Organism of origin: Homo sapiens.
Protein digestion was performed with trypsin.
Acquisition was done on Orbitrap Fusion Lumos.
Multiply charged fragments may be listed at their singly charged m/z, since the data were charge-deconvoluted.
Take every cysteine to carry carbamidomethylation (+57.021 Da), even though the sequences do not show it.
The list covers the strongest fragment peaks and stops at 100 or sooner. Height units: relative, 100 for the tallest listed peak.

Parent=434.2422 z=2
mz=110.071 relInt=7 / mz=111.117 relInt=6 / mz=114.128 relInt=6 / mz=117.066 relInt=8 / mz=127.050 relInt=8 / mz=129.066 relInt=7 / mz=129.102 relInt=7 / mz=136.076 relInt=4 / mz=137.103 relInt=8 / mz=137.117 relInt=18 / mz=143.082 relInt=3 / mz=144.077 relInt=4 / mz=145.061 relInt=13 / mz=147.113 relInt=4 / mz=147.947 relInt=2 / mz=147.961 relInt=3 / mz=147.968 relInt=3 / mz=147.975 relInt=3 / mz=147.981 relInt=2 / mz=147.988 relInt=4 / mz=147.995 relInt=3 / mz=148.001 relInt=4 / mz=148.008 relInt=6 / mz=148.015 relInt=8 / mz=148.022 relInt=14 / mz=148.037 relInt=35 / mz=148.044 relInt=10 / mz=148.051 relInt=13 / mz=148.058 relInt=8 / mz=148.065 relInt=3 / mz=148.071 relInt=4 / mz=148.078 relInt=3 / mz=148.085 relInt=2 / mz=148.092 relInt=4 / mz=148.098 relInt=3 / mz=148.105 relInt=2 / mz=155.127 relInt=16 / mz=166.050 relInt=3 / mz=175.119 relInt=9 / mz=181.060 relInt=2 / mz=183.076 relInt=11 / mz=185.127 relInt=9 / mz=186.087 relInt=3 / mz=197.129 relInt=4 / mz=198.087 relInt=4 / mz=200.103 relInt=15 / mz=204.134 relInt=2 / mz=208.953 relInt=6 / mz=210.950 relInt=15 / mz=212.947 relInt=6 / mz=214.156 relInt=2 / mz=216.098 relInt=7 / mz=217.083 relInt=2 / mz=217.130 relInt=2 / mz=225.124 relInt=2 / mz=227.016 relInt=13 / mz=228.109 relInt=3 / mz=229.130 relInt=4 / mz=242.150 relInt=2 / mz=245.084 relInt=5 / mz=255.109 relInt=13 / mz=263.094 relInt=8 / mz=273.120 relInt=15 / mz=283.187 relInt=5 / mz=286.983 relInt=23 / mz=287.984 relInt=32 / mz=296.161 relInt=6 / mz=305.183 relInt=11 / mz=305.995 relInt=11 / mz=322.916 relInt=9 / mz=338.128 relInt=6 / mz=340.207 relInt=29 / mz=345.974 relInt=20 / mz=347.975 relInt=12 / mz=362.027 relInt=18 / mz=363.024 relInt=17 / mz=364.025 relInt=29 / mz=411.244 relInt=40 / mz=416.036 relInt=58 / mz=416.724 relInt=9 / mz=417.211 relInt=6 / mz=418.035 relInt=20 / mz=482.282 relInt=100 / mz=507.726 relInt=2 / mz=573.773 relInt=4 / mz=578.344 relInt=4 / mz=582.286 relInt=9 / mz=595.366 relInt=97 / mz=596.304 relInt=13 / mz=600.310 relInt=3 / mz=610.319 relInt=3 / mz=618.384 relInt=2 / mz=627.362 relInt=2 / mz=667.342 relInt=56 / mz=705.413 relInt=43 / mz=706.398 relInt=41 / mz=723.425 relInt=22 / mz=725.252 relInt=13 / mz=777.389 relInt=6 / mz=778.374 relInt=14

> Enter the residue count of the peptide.
It has 9 residues.

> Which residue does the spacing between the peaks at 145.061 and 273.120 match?
The difference is 128.059, which corresponds to glutamine (Q), residue mass 128.059.

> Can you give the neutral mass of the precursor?
The neutral mass is 866.470 Da, from (m/z − 1.00728) × 2.

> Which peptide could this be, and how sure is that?
GSQLAAGQK(+8)
Posterior probability: 0.99

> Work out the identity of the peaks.
155.127 y1
283.187 y2
340.207 y3
411.244 y4
482.282 y5
595.366 y6
723.425 y7
145.061 b2
273.120 b3
137.117 y1-H2O
578.344 y6-NH3
706.398 y7-NH3
127.050 b2-H2O
255.109 b3-H2O
117.066 a2
200.103 int. AAG

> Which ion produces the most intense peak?
The peak at m/z 482.282 is assigned to y5, which represents the last 5 residues (AAGQK), charge 1+.

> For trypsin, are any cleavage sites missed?
No missed cleavages.